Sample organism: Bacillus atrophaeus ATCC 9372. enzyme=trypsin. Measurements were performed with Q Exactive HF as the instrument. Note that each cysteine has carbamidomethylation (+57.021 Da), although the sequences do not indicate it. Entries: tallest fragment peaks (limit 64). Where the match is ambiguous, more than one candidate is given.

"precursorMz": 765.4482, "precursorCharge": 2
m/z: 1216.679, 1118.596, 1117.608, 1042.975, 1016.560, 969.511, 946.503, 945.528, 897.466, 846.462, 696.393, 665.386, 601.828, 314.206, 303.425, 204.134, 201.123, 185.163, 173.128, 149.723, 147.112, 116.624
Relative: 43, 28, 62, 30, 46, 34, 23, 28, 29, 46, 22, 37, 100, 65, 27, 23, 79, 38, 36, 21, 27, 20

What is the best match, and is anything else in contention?
1) TVIVTAVTGKNELGK, probability 99%

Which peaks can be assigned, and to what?
y1 (147.112) | a2 (173.128) | b2 (201.123) | y2 (204.134) | b3 (314.206) | y13(2+) (665.386) | y8 (846.462) | y9 (945.528) | y10 (1016.560) | y11 (1117.608) | y12 (1216.679)

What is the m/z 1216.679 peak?
m/z 1216.679 is labelled y12, which refers to the last 12 residues (VTAVTGKNELGK), charge 1+.